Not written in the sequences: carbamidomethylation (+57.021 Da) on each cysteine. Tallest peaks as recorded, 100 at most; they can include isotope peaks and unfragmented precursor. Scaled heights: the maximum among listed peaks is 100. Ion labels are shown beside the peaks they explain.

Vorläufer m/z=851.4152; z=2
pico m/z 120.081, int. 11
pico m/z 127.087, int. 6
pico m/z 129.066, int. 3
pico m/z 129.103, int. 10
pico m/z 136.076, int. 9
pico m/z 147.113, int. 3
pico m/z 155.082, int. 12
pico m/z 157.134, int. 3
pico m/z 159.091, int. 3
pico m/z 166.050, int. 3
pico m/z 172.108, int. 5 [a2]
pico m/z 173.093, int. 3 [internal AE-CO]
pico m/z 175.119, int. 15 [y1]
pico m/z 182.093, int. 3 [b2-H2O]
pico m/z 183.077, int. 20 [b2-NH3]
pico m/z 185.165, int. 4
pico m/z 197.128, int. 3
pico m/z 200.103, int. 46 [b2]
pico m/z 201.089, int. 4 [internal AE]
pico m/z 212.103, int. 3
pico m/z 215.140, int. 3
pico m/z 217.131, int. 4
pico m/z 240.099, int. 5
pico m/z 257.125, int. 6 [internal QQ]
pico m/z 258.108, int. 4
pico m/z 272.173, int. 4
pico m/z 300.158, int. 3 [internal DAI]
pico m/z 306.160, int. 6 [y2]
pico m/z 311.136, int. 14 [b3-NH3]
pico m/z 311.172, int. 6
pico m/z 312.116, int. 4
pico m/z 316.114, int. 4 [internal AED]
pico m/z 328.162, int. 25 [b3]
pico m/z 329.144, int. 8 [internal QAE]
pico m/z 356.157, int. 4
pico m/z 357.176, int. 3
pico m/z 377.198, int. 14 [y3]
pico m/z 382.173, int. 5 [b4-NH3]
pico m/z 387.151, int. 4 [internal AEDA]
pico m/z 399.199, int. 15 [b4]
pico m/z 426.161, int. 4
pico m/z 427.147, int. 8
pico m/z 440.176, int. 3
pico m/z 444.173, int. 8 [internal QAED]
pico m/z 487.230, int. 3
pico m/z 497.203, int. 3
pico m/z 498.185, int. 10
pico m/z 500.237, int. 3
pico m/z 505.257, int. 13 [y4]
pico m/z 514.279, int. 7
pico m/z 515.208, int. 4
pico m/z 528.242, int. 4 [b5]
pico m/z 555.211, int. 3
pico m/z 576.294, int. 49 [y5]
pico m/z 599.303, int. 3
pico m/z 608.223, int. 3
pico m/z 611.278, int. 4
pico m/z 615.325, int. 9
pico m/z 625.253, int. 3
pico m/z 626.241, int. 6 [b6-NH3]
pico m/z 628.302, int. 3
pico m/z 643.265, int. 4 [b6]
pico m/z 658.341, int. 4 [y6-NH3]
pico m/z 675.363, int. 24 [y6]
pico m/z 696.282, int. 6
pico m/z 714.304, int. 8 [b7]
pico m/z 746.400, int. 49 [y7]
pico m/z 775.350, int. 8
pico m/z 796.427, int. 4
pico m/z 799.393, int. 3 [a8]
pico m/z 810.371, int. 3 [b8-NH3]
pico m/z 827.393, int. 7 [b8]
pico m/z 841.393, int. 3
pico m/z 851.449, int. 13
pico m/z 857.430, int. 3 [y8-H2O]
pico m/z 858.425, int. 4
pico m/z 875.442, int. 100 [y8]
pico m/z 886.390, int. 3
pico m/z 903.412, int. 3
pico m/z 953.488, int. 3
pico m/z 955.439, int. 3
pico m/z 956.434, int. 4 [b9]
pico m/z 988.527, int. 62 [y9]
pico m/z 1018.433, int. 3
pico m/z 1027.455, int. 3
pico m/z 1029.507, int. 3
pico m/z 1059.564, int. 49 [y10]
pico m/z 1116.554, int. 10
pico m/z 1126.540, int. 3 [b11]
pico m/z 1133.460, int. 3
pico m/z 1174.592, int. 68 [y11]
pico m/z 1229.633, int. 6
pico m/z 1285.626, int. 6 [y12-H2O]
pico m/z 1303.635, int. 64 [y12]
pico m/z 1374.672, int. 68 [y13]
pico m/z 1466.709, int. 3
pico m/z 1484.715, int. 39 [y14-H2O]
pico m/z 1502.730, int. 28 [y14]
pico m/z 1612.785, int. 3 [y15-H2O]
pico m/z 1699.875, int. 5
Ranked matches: {"AQQAEDAIEAVAQAMR": 0.99}
Modifications: none
Molecular formula: C69H116N22O26S
Error: +0.4 ppm
Share of listed intensity explained: 77%
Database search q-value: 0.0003
Order not shown by the fragments: A1-Q2

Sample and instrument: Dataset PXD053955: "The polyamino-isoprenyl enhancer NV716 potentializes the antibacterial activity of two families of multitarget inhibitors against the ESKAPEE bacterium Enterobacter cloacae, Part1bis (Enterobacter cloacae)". This one is from Enterobacter cloacae. Sample conditions: strain: ATCC 23355; material: cell lysate; extract: streptavidin enrichment of click-labelled proteins. Digestion was done with trypsin. Instrument | Q Exactive Plus. Charge deconvolution was applied to those fragments whose charge was readable.